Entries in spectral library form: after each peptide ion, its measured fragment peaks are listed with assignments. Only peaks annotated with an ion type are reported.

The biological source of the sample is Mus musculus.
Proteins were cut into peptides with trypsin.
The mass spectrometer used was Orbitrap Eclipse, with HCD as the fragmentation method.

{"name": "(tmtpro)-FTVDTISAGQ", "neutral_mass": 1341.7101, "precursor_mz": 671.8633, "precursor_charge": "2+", "masses": [147.077,159.076,186.087,187.071,204.098,275.135,305.215,362.168,424.288,452.283,535.321,553.331,624.406,634.386,652.399,767.426,840.478,850.463,868.474,963.544,981.557,1050.578,1068.589], "heights": [341,87,28,298,408,63,76,53,64,353,96,421,67,72,376,999,90,363,707,80,138,167,103], "assignment": ["y(1)","int. SA","y(2)-H2O","y(2)-NH3","y(2)","y(3)","cleaved tag","y(4)","a(1)","b(1)","b(2)-H2O","b(2)","a(3)","b(3)-H2O","b(3)","b(4)","a(5)","b(5)-H2O","b(5)","b(6)-H2O","b(6)","b(7)-H2O","b(7)"]}
Probability correct: 99%

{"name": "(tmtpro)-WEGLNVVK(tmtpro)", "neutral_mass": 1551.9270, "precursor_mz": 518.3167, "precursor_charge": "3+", "masses": [143.118,159.092,171.113,186.124,214.119,228.135,285.156,305.215,451.320,463.299,491.294,550.389,592.342,620.337,649.457,659.348,677.358,762.447,763.500,772.432,790.442,876.490,886.475,904.485,975.557,1003.553], "heights": [34,16,23,96,37,42,18,79,999,43,171,888,20,198,106,64,860,155,55,20,409,86,17,686,17,63], "assignment": ["int. GL-CO","Imm-W","int. GL","int. NV-CO","int. NV","int. LN","int. GLN","cleaved tag","y(1)","a(1)","b(1)","y(2)","a(2)","b(2)","y(3)","b(3)-H2O","b(3)","a(4)","y(4)","b(4)-H2O","b(4)","a(5)","b(5)-H2O","b(5)","a(6)","b(6)"]}
Probability correct: 99%

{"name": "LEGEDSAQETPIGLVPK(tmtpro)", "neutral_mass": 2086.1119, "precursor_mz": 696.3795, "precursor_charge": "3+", "masses": [143.118,171.113,183.149,211.145,215.139,243.134,258.109,268.166,274.691,300.156,305.215,341.146,359.157,369.214,381.250,429.199,451.321,544.226,548.374,631.259,647.442,684.284,702.295,812.343,817.548,830.354,931.402,941.386,959.397,1042.433,1060.444,1309.592,1327.602], "heights": [15,12,71,29,28,41,16,94,179,12,37,14,16,11,30,13,195,16,999,12,32,18,28,13,15,43,13,16,48,111,115,31,56], "assignment": ["int. IG-CO","int. IG","int. PI-CO","int. PI","a(2)","b(2)","int. QE","int. PIG","y(2)²⁺","b(3)","cleaved tag","int. QET-H2O","int. QET","int. TPIG","int. PIGL","b(4)","y(1)","b(5)","y(2)","b(6)","y(3)","b(7)-H2O","b(7)","b(8)-H2O","y(5)","b(8)","a(9)","b(9)-H2O","b(9)","b(10)-H2O","b(10)","b(13)-H2O","b(13)"]}
Probability correct: 99%

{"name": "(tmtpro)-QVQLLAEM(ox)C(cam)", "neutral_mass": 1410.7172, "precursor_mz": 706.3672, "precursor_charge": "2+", "masses": [179.049,185.128,201.087,228.134,259.075,262.086,277.086,305.215,308.073,314.171,326.084,330.112,348.122,391.128,405.278,433.273,437.116,455.127,462.166,504.347,526.163,532.342,632.405,660.400,745.489,756.458,773.484,858.573,869.542,886.568,957.604,1086.647], "heights": [306,26,59,28,81,187,45,60,35,20,401,38,55,20,65,462,54,24,53,61,27,360,98,999,152,34,922,70,29,423,202,102], "assignment": ["y(1)","int. LA","int. AE","int. VQ","int. EM(ox)-H2O","y(2)-CH4SO","int. EM(ox)","cleaved tag","y(2)-H2O","int. LAE","y(2)","int. AEM(ox)-H2O","int. AEM(ox)","y(3)-CH4SO","a(1)","b(1)","y(3)-H2O","y(3)","y(4)-CH4SO","a(2)","y(4)","b(2)","a(3)","b(3)","a(4)","b(4)-NH3","b(4)","a(5)","b(5)-NH3","b(5)","b(6)","b(7)"]}
Probability correct: 99%

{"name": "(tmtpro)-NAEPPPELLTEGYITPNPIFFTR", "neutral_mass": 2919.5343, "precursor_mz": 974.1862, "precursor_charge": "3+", "masses": [120.081,136.076,158.092,195.113,197.129,199.108,212.103,215.139,227.103,288.120,324.156,419.258,421.209,423.234,437.240,462.299,490.295,534.293,570.304,591.343,601.327,619.338,647.377,716.390,780.441,813.443,877.457,991.536,1039.539,1092.583,1152.621,1205.668,1368.733,1425.752,1426.758,1554.797,1655.844,1656.850], "heights": [19,43,20,26,20,50,93,24,32,37,101,94,256,24,35,34,116,150,64,78,36,999,49,155,77,25,24,324,155,234,65,145,41,113,122,32,43,56], "assignment": ["Imm-F","Imm-Y","y(1)-NH3","int. PP","int. LT-H2O","int. TP","int. PN","int. LT","int. EP","int. TEG","int. EPP","b(1)","int. EPPP","y(3)","int. PPEL","a(2)","b(2)","int. PPPEL","y(4)","a(3)","b(3)-H2O","b(3)","int. PPPELL","b(4)","y(6)","b(5)","y(7)-NH3","y(8)","b(7)","y(9)","b(8)","y(10)","y(11)","y(12)","y(12) iso1","y(13)","y(14)","y(14) iso1"]}
Probability correct: 99%